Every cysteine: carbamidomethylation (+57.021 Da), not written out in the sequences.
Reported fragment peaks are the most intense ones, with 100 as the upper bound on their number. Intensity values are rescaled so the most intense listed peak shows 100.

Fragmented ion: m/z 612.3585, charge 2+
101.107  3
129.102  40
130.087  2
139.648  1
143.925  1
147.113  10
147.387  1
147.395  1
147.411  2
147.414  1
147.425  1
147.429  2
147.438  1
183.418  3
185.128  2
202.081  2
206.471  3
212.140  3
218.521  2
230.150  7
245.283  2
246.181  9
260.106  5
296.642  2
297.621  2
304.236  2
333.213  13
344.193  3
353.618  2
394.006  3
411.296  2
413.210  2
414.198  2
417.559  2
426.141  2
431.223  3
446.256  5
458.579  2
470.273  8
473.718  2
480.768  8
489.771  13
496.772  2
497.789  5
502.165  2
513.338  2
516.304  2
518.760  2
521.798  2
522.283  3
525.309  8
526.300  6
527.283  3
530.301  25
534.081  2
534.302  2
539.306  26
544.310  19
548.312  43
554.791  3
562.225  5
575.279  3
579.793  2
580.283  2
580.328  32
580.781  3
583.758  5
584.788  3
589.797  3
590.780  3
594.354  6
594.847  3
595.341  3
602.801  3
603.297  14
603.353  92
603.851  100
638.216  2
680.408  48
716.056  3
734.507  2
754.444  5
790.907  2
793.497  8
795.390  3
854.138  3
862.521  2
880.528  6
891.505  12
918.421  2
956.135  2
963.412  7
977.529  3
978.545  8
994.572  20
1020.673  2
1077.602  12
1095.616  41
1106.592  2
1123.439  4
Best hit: KTNSLPLHSVK
Match confidence: high
Chemical formula: C54H94N16O16
Precursor error: -0.8 ppm
Intensity explained: 75%
Stretches of unproven order: P6-L7
Labelled peaks: 101.107 a1, 129.102 y1-H2O, 130.087 y1-NH3, 147.113 y1, 202.081 internal-NS, 212.140 b2-H2O, 230.150 b2, 246.181 y2, 333.213 y3, 344.193 b3, 413.210 b4-H2O, 414.198 b4-NH3, 431.223 b4, 446.256 b8^2, 470.273 y4, 480.768 b9-H2O^2, 489.771 b9^2, 497.789 y9^2, 526.300 b5-H2O, 527.283 b5-NH3, 530.301 b10-H2O^2, 534.302 internal-PLHSV, 539.306 b10^2, 544.310 b5, 548.312 y10^2, 603.353 p-H2O^2, 603.851 p-NH3^2, 680.408 y6, 754.444 b7, 793.497 y7, 862.521 y8-H2O, 880.528 y8, 891.505 b8, 978.545 b9, 994.572 y9, 1077.602 b10, 1095.616 y10

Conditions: Precursor fragmentation: HCD. Origin: chemical peptide synthesis.